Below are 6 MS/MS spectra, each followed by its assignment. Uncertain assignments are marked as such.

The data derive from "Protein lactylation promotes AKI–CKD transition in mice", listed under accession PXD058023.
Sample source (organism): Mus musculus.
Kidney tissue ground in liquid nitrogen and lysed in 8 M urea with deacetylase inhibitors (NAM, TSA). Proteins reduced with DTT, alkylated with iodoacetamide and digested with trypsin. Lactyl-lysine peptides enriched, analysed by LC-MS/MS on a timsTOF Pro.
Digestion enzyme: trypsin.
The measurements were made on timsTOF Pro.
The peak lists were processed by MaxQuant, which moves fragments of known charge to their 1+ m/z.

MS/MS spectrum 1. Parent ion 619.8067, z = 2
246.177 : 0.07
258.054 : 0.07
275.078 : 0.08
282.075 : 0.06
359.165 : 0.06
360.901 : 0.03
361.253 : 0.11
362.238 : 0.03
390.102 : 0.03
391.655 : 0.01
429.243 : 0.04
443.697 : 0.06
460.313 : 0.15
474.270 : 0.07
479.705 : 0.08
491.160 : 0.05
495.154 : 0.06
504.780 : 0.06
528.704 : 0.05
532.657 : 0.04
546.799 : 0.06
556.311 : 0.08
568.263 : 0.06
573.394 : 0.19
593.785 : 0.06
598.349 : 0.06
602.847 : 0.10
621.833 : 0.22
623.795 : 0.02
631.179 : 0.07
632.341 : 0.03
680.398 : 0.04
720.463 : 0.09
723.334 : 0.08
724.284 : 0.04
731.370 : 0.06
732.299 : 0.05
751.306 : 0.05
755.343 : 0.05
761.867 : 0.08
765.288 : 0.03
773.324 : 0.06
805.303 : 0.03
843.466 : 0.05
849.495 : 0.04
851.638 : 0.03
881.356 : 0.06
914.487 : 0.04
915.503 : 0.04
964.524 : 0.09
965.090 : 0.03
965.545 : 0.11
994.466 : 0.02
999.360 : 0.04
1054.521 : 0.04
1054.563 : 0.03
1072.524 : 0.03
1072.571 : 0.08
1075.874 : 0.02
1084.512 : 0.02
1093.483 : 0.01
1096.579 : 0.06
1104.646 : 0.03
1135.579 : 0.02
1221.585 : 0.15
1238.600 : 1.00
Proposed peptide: NC(+57.02)DEFLVK(+86.04)K (85%)
Bonds covered: 5 of 8; Source protein: Cytoplasmic aconitate hydratase (Aco1, P28271); Organism: Mus musculus
What each peak is: {"b2-NH3": 258.054, "b2": 275.078, "b3": 390.102, "y3": 460.313, "y4": 573.394, "y5": 720.463, "y6": 849.495, "y7": 964.524, "precursor": 1238.600}

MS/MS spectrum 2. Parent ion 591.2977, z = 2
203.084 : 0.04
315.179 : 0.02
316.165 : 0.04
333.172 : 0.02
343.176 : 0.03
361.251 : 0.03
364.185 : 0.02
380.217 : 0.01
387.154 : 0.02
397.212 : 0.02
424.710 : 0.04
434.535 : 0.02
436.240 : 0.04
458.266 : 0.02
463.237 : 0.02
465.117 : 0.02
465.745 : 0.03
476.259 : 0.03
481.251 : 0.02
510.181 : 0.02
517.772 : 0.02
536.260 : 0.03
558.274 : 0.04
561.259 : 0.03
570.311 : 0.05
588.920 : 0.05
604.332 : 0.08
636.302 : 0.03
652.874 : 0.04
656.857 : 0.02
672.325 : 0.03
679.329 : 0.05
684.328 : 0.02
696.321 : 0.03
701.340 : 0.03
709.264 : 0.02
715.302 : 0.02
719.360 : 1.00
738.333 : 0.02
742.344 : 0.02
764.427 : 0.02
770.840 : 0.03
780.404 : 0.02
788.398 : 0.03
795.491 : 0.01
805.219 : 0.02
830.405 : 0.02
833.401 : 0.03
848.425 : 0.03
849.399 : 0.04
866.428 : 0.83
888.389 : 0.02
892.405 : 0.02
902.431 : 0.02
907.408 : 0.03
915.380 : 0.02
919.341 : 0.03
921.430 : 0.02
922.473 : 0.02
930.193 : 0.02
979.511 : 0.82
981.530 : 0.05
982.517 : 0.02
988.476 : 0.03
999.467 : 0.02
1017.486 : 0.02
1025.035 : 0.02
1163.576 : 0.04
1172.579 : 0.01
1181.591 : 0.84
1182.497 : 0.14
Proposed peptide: AMLFDENK(+86.04)K (85%)
Bonds covered: 4 of 8; Source protein: Serine/threonine-protein kinase MRCK beta (Cdc42bpb, Q7TT50); Organism: Mus musculus
What each peak is: {"b2": 203.084, "b3": 316.165, "y6-H2O++": 424.710, "y3-NH3": 458.266, "b4": 463.237, "y7-H2O++": 481.251, "y4": 604.332, "y5-H2O": 701.340, "y5": 719.360, "y6-H2O": 848.425, "y6-NH3": 849.399, "y6": 866.428, "y7": 979.511, "b8-H2O": 1017.486, "precursor": 1181.591}

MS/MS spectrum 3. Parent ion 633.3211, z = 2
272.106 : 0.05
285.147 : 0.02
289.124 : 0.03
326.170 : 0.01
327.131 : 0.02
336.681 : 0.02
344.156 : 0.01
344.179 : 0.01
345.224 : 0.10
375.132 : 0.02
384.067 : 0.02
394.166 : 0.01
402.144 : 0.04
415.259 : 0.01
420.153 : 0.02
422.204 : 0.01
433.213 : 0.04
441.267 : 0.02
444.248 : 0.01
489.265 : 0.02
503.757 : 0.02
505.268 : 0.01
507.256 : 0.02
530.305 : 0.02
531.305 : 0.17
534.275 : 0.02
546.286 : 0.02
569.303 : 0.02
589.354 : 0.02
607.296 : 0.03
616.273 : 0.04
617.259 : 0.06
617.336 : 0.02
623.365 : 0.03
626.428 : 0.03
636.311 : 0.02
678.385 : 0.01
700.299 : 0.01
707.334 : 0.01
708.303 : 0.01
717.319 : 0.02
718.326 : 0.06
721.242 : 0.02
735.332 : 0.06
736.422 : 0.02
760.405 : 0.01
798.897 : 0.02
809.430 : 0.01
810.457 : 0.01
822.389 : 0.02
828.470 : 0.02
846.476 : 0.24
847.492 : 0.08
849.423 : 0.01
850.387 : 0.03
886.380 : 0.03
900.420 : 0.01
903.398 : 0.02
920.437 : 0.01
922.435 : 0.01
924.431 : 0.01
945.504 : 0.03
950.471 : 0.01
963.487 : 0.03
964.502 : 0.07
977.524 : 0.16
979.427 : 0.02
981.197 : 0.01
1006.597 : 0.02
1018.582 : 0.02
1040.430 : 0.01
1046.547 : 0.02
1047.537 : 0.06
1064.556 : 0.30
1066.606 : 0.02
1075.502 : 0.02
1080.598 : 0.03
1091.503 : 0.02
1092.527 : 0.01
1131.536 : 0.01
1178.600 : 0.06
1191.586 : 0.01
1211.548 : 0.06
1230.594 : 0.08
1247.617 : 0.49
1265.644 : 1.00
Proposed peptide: SNSMK(+86.04)TWGLR (90%)
Bonds covered: 6 of 9; Source protein: Transmembrane protein 43 (Tmem43, Q9DBS1); Organism: Mus musculus
What each peak is: {"y3": 345.224, "b4-H2O": 402.144, "b4": 420.153, "SMK(+86.04) internal": 433.213, "y7++": 489.265, "y4": 531.305, "b5-H2O": 616.273, "b5-NH3": 617.259, "a6": 707.334, "b6-H2O": 717.319, "b6": 735.332, "y6-H2O": 828.470, "y6": 846.476, "b7-H2O": 903.398, "y7": 977.524, "y8-H2O": 1046.547, "y8-NH3": 1047.537, "y8": 1064.556, "y9": 1178.600}

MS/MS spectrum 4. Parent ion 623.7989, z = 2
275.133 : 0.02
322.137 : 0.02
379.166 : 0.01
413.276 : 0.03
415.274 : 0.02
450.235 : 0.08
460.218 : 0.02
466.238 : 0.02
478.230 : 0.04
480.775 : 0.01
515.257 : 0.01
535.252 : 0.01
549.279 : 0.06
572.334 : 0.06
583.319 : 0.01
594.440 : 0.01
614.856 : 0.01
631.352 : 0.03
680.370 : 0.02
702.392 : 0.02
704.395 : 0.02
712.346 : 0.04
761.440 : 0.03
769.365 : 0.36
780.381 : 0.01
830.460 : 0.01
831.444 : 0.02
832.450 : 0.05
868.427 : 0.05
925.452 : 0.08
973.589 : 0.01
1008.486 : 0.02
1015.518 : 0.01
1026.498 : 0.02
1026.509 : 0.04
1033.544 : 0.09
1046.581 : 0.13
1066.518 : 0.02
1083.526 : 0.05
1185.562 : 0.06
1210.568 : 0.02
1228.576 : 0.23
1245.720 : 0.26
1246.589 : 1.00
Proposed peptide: YGTGVGYC(+57.02)K(+86.04)R (90%)
Bonds covered: 7 of 9; Source protein: Acyl-CoA dehydrogenase family member 11 (Acad11, Q80XL6); Organism: Mus musculus
What each peak is: {"b3": 322.137, "b4": 379.166, "a5": 450.235, "b5-H2O": 460.218, "b5": 478.230, "b6": 535.252, "y3": 549.279, "y4": 712.346, "y5": 769.365, "y6": 868.427, "y7": 925.452, "y8-H2O": 1008.486, "y8": 1026.509, "y9-NH3": 1066.518, "y9": 1083.526, "precursor": 1246.589}

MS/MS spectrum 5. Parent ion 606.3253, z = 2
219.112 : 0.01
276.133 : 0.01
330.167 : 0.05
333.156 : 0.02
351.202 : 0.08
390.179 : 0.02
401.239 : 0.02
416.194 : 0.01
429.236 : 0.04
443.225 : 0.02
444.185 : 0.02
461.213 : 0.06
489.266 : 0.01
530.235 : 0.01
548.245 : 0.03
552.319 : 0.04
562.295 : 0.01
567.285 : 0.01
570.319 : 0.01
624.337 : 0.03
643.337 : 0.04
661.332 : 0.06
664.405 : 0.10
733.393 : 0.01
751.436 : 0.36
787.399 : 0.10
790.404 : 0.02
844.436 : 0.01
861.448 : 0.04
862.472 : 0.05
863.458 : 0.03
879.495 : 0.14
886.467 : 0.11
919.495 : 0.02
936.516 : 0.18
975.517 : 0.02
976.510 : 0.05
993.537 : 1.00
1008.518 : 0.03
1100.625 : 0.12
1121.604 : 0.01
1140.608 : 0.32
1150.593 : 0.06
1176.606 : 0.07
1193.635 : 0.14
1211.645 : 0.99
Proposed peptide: AFGGQSLK(+72.02)FGK (90%)
Bonds covered: 9 of 10; Source protein: Succinate dehydrogenase [ubiquinone] flavoprotein subunit, mitochondrial (Sdha, Q8K2B3); Organism: Mus musculus
What each peak is: {"b2": 219.112, "b3": 276.133, "b4": 333.156, "y3": 351.202, "FGGQ internal": 390.179, "SLK(+72.02) internal": 401.239, "b5-NH3": 444.185, "b5": 461.213, "b6-H2O": 530.235, "b6": 548.245, "y10-NH3++": 562.295, "b7": 661.332, "y5": 664.405, "y6": 751.436, "b8": 861.448, "y7-NH3": 862.472, "y7": 879.495, "y8-NH3": 919.495, "y8": 936.516, "y9-NH3": 976.510, "y9": 993.537, "b9": 1008.518, "y10": 1140.608, "precursor": 1211.645}

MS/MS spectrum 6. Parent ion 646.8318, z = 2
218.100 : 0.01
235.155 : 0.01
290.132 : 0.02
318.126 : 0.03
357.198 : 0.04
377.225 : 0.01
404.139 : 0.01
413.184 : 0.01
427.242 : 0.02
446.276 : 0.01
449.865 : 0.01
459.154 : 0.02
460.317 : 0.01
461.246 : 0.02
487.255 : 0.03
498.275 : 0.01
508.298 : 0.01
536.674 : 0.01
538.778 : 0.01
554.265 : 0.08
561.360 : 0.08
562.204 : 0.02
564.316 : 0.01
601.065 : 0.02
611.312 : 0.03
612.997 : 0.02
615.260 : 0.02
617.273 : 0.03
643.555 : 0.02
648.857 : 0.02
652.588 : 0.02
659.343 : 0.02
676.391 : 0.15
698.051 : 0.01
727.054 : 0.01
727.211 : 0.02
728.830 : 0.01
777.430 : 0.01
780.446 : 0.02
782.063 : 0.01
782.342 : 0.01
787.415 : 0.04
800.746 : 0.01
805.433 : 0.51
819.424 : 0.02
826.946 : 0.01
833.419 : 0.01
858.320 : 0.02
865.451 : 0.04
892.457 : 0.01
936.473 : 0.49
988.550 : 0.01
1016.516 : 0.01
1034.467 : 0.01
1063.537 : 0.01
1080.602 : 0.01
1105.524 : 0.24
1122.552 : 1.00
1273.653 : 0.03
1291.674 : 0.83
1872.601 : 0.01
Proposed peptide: AVWMEDTK(+72.02)LK (80%) / AVWMEDTKLK(+72.02) (10%)
The peaks do not settle the modification site.
What each peak is for the leading candidate: {"WM-CO internal": 290.132, "WM internal": 318.126, "b3": 357.198, "y3": 460.317, "y4": 561.360, "y9++": 611.312, "b5": 617.273, "y5": 676.391, "y6-H2O": 787.415, "y6": 805.433, "y7": 936.473, "y8-NH3": 1105.524, "y8": 1122.552}